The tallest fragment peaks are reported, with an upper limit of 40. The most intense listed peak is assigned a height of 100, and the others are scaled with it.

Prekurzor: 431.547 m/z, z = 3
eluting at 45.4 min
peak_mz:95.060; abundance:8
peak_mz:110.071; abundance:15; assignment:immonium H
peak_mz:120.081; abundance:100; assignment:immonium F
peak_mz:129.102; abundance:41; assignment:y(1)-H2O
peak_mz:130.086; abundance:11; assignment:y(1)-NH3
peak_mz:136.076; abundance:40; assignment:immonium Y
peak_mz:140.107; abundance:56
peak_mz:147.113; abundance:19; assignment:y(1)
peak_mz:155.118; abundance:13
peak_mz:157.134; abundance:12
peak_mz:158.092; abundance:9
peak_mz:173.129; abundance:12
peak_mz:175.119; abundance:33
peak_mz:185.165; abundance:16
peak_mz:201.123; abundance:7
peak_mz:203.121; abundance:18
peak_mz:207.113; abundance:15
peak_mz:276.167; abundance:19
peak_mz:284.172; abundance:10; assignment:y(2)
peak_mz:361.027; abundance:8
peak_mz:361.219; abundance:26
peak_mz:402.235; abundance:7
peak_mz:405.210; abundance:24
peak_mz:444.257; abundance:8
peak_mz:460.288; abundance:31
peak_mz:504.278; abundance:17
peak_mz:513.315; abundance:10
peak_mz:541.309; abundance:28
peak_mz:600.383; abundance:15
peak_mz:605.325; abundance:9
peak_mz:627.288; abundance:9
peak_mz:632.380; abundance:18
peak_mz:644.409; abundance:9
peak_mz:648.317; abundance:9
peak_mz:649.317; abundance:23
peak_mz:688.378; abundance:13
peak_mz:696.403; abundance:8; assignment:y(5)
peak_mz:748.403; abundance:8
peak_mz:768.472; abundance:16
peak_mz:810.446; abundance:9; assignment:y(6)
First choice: FGDYNK(prop)EVHK [40%]
Neutral mass: 1291.619 Da

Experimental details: The study covers Escherichia coli and Homo sapiens. Sample conditions: strain: A549; material: cells; treatment: 4% formaldehyde fixation; dose: 1 mM labeling reagent; time: 30 min labeling; medium: Ham's F-12K with 10% FBS. The proteins had been digested by trypsin. Which instrument and fragmentation? Orbitrap Eclipse and HCD.